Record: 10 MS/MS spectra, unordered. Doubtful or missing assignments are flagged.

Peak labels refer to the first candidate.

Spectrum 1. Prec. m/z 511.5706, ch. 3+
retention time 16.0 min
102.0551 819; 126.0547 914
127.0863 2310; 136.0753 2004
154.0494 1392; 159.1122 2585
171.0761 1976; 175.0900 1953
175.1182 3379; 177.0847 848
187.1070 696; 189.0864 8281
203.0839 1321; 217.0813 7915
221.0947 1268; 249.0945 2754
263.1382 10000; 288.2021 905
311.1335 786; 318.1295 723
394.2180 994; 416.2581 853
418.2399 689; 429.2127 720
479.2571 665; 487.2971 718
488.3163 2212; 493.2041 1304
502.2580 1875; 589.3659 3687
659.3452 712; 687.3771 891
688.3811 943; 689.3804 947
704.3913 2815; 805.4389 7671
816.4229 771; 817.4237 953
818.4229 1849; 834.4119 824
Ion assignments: -
Interpretation: unidentified

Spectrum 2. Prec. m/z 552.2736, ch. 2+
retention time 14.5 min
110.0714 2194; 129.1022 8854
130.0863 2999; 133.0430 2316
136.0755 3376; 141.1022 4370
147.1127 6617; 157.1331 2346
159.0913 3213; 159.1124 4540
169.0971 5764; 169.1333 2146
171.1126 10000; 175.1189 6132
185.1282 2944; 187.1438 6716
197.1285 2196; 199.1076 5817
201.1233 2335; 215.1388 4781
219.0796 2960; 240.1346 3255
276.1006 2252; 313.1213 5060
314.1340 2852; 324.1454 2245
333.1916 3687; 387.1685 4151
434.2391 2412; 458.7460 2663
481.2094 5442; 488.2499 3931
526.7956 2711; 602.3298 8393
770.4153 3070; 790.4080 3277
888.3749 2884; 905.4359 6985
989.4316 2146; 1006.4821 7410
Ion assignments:
a2: 171.1126
y1-H2O: 129.1022
y5: 602.3298
y9: 1006.4821
y8: 905.4359
y1: 147.1127
b2: 199.1076
internal PA: 169.0971
internal PA-CO: 141.1022
y4-NH3: 488.2499
y2: 333.1916
y7: 790.4080
imm W: 159.0913
y1-NH3: 130.0863
b3: 314.1340
y3: 434.2391
Interpretation: PTDSTPATWK
Conf.: confident, 99%
Molecular formula: C49H74N12O17
Calculated mass: 1102.5295 Da
Backbone bonds with an ion: 7 of 9
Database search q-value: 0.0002
Protein's organism: Homo sapiens

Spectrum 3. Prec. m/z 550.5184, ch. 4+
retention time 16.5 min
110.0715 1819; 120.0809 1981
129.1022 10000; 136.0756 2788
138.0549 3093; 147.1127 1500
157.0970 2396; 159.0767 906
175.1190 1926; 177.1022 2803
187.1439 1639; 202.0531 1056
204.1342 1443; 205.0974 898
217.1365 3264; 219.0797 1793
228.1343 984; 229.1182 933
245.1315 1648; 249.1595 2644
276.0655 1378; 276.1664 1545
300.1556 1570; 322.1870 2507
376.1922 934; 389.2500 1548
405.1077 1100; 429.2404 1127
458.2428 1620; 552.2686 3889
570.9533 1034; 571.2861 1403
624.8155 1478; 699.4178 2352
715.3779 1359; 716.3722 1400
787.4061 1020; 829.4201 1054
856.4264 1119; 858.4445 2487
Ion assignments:
a2: 129.1022
b2: 157.0970
imm F: 120.0809
imm H: 110.0715
y1: 147.1127
y12 2+: 624.8155
y2: 204.1342
y16 3+ M+1: 571.2861
y16 3+: 570.9533
b3: 228.1343
Interpretation: GVAM[+15.9949]NPVEHPFGGGNHQHIGK
Conf.: likely, 75%
Other possibilities: GVAMNPVEH[+15.9949]PFGGGNHQHIGK, unlikely, 10%
Protein's organism: Homo sapiens

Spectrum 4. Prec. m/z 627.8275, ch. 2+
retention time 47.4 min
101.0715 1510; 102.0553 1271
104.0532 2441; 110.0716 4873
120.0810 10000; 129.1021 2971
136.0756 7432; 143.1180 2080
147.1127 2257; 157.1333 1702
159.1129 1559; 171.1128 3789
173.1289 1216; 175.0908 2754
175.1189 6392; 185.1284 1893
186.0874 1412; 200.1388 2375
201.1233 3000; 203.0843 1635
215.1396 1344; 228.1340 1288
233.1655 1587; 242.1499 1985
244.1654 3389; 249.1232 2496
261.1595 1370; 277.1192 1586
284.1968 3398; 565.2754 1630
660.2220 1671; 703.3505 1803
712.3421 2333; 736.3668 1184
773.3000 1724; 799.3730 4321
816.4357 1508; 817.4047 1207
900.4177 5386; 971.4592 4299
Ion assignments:
imm F: 120.0810
y1: 175.1189
y7: 900.4177
y6: 799.3730
y8: 971.4592
b2: 171.1128
b3: 284.1968
y5: 712.3421
a2: 143.1180
internal GLA: 242.1499
internal LA: 185.1284
internal LA-CO: 157.1333
y4: 565.2754
imm E: 102.0553
Interpretation: LGLATSFFNER
Conf.: confident, 99%
Molecular formula: C57H87N15O17
Calculated mass: 1253.6404 Da
Backbone bonds with an ion: 7 of 10
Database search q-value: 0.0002
Protein's organism: Homo sapiens

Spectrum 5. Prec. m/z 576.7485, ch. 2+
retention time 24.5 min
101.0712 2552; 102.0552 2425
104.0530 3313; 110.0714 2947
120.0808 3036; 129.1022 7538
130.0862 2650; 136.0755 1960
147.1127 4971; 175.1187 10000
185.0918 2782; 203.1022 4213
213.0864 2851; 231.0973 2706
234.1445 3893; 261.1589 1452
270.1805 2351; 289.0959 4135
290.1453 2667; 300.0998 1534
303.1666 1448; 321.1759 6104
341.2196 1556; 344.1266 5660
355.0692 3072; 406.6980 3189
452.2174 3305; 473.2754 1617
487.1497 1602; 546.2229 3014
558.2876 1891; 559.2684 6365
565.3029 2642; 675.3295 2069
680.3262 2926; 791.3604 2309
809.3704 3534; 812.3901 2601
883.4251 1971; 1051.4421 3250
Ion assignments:
y1-H2O: 129.1022
y3: 321.1759
b3: 344.1266
y1: 147.1127
y2: 234.1445
y7: 809.3704
imm M: 104.0530
y4: 452.2174
y9: 1051.4421
y6: 680.3262
b2: 213.0864
a2: 185.0918
y1-NH3: 130.0862
y5: 565.3029
imm E: 102.0552
y7-H2O: 791.3604
internal E[-18.0106]MED: 487.1497
y3-H2O: 303.1666
Interpretation: TE[-18.0106]MEDLMSSK
Conf.: possible, 45%
Other possibilities: T[-18.0106]EMEDLMSSK, unlikely, 15%; TEME[-18.0106]DLMSSK, unlikely, 10%

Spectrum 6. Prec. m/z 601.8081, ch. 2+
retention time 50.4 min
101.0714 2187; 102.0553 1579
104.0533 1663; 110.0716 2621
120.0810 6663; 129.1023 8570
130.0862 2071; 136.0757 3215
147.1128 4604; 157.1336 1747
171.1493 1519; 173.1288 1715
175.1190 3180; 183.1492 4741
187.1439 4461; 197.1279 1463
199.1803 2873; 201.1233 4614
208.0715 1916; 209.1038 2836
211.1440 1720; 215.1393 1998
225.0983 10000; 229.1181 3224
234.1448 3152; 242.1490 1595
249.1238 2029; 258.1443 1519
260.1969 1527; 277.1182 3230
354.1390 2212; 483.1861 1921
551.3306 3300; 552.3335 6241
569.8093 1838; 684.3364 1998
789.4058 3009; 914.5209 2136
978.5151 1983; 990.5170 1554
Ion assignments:
b2: 225.0983
y1-H2O: 129.1023
y1: 147.1128
imm H: 110.0716
b3: 354.1390
y8-CH4SO: 914.5209
y1-NH3: 130.0862
y8: 978.5151
b4: 483.1861
prec-CH4SO 2+: 569.8093
imm M: 104.0533
imm E: 102.0553
y2: 260.1969
Interpretation: SHEEILSM[+15.9949]LK
Conf.: confident, 99%
Molecular formula: C51H87N13O18S
Calculated mass: 1201.6013 Da
Backbone bonds with an ion: 5 of 9
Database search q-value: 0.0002
Protein's organism: Homo sapiens

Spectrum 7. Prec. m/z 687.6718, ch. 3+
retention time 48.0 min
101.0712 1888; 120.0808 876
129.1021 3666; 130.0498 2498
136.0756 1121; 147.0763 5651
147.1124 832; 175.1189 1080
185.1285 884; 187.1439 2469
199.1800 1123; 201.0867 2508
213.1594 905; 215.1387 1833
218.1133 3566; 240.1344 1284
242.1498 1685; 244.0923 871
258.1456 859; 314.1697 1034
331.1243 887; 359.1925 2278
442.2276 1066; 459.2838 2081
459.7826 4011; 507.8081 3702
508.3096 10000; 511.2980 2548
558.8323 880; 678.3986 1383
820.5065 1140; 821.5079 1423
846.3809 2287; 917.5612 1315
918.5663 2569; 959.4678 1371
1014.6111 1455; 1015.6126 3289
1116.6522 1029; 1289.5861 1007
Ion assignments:
y1: 147.0763
y2: 218.1133
y2-NH3: 201.0867
y1-NH3: 130.0498
b8: 846.3809
imm Q: 101.0712
b9: 959.4678
y4-NH3: 442.2276
internal IAE: 314.1697
b12: 1289.5861
internal SDQ: 331.1243
Interpretation: KLEGDSTDLSDQIAELQAQ
Conf.: probable, 90%
Molecular formula: C85H141N23O36
Calculated mass: 2059.9910 Da
Backbone bonds with an ion: 5 of 18
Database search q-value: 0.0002
Protein's organism: Homo sapiens

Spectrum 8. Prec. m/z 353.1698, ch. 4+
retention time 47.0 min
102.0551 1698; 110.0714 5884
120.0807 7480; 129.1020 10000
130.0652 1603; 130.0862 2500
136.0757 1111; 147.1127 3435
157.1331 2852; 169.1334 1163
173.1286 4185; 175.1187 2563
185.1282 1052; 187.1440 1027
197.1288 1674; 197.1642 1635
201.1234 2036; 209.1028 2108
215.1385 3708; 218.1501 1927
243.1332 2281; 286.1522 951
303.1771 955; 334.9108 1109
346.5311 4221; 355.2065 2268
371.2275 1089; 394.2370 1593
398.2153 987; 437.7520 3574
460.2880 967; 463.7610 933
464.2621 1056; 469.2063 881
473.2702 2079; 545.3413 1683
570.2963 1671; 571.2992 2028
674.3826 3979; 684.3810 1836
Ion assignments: -
Interpretation: no peptide assigned

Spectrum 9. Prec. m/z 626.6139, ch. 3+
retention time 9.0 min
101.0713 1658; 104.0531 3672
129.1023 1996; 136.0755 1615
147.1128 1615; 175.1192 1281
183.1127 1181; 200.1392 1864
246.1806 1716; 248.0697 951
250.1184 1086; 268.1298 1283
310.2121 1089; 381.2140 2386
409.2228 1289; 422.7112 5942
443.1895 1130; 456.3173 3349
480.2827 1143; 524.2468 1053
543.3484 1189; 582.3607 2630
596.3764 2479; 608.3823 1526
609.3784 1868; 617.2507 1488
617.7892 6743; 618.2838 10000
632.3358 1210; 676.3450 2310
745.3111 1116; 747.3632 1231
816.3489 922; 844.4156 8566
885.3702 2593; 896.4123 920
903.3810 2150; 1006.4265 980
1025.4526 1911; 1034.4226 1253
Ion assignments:
y8: 844.4156
y8 2+: 422.7112
imm M: 104.0531
b8-H2O: 885.3702
b8: 903.3810
y1-H2O: 129.1023
imm Q: 101.0713
y1: 147.1128
b5: 617.2507
b9: 1034.4226
y7: 747.3632
y6: 632.3358
b8-H2O 2+: 443.1895
b6: 745.3111
a9: 1006.4265
b7: 816.3489
Interpretation: ERN[+0.9840]TDQASMPDNTAAQK
Conf.: probable, 90%
Molecular formula: C73H120N24O32S
Calculated mass: 1876.8221 Da
Backbone bonds with an ion: 8 of 16
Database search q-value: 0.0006

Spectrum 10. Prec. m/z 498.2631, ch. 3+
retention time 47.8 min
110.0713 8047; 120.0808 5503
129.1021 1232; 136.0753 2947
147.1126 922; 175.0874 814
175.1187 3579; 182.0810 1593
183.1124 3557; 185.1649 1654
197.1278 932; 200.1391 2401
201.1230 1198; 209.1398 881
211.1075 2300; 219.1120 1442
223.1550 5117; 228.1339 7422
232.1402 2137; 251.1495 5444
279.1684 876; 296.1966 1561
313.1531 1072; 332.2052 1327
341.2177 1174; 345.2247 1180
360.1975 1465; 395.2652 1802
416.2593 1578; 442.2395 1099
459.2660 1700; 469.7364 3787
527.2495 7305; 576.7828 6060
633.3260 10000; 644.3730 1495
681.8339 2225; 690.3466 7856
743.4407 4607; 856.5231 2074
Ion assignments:
y12 2+: 633.3260
y13 2+: 690.3466
b2: 228.1339
y10 2+: 527.2495
y11 2+: 576.7828
y1: 175.1187
a2: 200.1391
b2-NH3: 211.1075
y13-NH3 2+: 681.8339
y2: 232.1402
y4: 459.2660
y3: 345.2247
b3: 341.2177
y4-NH3: 442.2395
Interpretation: LNLVDLAGSENIGR with a sodium ion in place of a proton (+21.982 Da) (unlocalised)
Conf.: probable, 90%
Protein's organism: Homo sapiens

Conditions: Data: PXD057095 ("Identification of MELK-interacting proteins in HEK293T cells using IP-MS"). Taxon: Homo sapiens. Sample details: strain: HEK293T; material: cell lysate; extract: anti-FLAG immunoprecipitate, 3×FLAG peptide eluate; time: 48 h after transfection. Peptides were produced with trypsin as the protease. Fragment spectra were generated by HCD and measured on Q Exactive HF.